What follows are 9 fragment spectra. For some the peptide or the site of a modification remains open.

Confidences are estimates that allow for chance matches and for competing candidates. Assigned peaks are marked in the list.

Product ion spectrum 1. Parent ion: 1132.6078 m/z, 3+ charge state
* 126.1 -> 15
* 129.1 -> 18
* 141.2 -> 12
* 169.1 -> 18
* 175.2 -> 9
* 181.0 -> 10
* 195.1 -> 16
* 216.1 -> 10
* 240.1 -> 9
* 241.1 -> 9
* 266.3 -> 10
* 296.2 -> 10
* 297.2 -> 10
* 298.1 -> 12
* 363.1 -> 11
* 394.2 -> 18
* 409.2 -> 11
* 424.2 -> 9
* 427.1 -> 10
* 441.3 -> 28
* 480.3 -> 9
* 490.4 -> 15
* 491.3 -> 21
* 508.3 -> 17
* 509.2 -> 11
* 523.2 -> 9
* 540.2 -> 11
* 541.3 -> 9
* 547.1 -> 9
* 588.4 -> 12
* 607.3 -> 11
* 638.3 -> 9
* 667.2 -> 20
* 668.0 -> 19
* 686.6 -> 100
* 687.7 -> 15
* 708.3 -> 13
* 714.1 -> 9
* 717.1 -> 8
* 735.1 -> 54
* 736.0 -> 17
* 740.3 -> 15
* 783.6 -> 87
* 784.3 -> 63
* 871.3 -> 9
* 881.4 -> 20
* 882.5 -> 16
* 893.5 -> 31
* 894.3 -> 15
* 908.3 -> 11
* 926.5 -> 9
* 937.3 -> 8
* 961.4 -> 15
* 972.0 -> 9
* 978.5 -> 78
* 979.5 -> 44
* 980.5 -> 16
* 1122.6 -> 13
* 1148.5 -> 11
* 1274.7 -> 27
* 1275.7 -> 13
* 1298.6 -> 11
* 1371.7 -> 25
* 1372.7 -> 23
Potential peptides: not identified

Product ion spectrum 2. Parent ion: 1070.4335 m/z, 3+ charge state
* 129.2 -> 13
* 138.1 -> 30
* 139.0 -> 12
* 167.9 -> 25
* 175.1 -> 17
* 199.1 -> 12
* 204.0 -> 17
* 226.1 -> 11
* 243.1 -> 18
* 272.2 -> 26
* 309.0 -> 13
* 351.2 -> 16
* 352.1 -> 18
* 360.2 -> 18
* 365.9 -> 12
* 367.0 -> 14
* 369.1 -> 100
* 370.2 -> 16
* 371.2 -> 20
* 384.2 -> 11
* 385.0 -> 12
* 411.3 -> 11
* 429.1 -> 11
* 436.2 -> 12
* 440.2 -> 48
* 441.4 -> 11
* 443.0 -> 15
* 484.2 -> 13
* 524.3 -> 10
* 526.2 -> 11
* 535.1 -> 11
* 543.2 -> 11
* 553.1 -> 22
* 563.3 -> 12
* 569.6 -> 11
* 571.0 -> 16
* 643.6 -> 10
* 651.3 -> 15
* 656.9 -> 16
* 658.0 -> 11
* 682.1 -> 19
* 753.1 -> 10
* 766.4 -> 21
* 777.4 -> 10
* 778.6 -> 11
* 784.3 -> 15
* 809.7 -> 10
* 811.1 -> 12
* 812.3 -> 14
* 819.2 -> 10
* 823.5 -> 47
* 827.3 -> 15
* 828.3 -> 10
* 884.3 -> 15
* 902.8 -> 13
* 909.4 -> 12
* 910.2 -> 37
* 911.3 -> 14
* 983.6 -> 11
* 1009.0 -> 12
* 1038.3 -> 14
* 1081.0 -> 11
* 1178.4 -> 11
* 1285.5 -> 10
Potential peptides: unassigned

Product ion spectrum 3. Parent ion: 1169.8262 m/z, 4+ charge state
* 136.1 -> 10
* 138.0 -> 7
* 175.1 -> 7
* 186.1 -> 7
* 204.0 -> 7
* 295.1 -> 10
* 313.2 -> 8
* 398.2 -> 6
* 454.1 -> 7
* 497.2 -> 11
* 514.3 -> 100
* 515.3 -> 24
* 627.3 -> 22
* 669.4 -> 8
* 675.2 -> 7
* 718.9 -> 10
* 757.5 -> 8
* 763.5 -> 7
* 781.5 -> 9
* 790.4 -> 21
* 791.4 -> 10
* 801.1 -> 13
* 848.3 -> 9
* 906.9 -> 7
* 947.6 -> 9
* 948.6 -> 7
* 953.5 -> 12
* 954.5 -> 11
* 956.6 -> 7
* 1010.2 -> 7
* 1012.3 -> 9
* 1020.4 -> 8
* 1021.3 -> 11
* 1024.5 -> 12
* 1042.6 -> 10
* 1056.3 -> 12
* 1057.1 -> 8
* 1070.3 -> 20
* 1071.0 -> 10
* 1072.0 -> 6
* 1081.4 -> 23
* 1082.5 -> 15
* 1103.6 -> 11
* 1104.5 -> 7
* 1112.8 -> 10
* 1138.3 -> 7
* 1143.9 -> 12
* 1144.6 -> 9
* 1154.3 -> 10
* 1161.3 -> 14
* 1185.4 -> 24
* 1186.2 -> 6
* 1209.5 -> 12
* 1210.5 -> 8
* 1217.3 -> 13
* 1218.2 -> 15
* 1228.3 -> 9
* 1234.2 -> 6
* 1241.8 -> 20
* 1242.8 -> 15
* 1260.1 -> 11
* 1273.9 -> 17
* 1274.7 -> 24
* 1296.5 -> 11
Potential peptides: no confident match

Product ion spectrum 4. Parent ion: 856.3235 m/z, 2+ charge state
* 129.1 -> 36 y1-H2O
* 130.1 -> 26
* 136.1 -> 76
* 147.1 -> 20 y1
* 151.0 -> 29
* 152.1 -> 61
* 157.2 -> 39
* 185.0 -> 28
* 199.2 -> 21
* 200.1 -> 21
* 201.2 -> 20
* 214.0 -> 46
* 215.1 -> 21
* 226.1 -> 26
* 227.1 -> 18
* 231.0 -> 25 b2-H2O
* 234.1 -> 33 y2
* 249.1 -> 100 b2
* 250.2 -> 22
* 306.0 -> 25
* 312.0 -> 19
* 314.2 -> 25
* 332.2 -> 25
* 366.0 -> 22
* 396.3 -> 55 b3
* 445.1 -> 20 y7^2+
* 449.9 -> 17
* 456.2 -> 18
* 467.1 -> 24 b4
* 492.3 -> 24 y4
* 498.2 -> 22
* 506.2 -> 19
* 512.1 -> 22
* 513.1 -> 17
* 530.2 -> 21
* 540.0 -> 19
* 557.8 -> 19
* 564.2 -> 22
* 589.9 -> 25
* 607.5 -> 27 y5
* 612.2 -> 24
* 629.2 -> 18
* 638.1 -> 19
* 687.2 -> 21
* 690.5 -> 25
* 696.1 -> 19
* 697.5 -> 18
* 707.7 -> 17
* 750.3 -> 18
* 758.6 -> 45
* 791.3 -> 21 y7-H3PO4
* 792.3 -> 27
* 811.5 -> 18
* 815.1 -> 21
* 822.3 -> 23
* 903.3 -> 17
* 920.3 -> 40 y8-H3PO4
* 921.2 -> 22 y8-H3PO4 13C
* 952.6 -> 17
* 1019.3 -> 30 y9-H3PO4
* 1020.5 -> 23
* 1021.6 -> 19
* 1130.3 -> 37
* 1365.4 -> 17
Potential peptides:
#1 TM(ox)FAQVES(ph)DDEESK (95%)
#2 TM(ox)FAQVESDDEES(ph)K (5%)
Too few site-determining ions to place the modification firmly.

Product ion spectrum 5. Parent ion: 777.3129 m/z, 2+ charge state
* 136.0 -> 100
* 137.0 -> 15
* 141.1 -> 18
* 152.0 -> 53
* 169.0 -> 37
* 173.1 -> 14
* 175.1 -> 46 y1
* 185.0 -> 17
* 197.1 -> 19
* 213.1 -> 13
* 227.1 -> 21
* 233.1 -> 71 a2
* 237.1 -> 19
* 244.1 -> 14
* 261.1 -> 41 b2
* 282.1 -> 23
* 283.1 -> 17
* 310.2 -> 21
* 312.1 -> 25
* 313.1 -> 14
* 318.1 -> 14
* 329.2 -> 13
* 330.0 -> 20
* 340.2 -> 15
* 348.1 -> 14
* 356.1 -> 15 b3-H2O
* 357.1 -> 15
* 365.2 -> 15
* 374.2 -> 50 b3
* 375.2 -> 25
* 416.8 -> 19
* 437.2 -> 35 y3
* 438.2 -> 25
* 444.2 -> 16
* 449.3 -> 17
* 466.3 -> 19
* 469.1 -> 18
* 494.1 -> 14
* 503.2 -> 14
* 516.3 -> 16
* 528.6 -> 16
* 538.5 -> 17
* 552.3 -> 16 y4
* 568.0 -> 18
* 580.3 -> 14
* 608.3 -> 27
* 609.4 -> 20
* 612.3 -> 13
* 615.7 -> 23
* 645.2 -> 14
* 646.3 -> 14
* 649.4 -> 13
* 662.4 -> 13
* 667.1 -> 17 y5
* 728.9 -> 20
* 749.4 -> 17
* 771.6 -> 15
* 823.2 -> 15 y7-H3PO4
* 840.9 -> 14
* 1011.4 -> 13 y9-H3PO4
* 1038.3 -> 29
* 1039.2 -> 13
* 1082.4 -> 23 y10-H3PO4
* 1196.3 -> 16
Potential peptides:
#1 M(ox)LLASTSS(ph)DDFDR (30%)
#2 M(ox)LLAS(ph)TSSDDFDR (30%)
#3 M(ox)LLASTS(ph)SDDFDR (30%)
#4 M(ox)LLAST(ph)SSDDFDR (5%)
Too few site-determining ions to place the modification firmly.

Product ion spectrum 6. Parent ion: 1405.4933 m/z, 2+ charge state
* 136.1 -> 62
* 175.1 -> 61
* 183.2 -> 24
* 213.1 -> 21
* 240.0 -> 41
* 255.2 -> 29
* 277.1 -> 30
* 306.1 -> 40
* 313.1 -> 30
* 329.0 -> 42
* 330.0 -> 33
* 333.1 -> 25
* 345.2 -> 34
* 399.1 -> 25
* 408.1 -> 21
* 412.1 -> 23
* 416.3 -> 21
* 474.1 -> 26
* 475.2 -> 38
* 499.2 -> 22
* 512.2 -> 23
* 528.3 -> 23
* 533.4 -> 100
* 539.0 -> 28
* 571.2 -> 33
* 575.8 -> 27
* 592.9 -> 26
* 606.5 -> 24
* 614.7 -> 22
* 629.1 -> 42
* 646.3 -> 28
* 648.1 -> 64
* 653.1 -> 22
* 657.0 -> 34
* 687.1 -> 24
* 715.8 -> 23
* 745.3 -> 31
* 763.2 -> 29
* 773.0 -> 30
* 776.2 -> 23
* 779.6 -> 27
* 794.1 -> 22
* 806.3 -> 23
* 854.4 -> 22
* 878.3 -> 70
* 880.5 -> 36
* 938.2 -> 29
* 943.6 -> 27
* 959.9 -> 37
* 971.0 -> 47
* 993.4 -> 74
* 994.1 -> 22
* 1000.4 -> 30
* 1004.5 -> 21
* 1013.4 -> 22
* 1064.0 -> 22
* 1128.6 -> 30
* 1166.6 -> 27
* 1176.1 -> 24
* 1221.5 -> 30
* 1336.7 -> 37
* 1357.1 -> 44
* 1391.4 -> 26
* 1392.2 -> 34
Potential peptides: none found

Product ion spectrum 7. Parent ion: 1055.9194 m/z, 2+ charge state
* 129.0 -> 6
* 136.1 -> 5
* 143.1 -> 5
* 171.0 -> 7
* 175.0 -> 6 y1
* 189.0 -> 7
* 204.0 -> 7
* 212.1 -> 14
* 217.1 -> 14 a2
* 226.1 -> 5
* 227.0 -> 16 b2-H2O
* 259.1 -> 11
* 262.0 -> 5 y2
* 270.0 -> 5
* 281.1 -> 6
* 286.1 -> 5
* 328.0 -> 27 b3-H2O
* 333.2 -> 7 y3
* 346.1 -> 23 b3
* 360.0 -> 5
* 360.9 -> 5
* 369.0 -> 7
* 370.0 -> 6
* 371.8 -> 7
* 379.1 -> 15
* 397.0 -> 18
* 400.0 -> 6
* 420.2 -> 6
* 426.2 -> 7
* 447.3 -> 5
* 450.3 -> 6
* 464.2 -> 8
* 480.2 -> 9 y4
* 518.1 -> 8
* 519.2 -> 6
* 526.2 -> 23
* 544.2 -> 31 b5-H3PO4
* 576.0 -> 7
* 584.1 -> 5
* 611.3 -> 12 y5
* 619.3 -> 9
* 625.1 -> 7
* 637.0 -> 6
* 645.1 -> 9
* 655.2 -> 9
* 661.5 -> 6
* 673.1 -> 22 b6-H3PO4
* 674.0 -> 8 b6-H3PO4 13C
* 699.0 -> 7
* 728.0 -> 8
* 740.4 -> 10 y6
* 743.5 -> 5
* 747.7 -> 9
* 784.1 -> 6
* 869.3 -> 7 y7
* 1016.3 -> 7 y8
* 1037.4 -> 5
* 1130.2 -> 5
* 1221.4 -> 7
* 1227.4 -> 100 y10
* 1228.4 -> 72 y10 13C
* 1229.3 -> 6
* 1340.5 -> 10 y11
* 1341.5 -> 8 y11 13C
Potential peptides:
#1 (ac)-SDTS(ph)EEIPNFEEMFASR (45%)
#2 (ac)-S(ph)DTSEEIPNFEEMFASR (45%)
#3 (ac)-SDT(ph)SEEIPNFEEMFASR (5%)
Too few site-determining ions to place the modification firmly.

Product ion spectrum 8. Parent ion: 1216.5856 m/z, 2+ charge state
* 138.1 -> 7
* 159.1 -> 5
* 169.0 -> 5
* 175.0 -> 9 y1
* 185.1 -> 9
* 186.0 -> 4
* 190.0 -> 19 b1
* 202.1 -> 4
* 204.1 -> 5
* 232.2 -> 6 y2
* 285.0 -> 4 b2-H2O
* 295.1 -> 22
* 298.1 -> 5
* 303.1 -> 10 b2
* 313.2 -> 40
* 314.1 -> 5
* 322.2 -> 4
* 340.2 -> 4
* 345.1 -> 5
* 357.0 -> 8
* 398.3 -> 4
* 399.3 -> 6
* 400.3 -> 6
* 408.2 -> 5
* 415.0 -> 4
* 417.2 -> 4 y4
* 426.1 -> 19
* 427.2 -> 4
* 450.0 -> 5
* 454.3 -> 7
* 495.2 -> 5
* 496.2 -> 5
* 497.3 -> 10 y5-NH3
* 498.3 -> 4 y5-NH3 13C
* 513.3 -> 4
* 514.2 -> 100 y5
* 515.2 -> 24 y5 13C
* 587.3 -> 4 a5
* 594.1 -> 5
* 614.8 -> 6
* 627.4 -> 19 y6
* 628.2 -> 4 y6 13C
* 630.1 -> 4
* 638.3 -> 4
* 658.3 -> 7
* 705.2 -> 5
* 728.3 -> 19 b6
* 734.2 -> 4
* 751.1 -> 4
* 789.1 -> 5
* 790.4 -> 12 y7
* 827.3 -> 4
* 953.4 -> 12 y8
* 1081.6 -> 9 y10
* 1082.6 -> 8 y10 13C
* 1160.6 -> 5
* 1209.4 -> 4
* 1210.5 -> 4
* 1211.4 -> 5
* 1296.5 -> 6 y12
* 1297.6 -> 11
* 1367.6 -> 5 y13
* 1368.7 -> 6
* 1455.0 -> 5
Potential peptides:
#1 (ac)-M(ox)IPSQISYSASQGAYYIPGQGR (99%)

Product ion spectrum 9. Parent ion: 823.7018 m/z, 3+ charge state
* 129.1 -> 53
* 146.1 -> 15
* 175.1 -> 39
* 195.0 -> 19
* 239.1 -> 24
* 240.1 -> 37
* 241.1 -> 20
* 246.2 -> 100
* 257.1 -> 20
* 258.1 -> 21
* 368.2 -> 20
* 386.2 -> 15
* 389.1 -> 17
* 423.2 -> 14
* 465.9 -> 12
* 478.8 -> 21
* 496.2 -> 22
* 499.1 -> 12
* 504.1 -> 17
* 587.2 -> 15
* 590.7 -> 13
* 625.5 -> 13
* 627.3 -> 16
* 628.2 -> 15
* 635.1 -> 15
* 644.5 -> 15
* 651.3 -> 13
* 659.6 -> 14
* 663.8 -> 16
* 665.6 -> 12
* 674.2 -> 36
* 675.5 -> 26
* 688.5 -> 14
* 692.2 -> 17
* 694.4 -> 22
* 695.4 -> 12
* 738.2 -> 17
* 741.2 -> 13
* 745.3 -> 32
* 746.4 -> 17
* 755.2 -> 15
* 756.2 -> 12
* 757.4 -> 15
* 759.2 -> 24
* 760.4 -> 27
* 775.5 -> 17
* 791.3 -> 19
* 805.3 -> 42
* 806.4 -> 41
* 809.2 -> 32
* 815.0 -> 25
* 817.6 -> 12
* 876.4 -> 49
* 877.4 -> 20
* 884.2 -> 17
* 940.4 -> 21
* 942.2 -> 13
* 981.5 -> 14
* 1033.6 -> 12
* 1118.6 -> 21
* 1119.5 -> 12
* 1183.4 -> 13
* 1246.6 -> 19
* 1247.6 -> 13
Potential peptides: unknown

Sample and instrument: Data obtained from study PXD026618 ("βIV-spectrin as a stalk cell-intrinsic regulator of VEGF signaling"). Sample: Mus musculus. Instrument | Orbitrap Fusion Lumos. The fragment scans are low resolution (about ±0.5 m/z).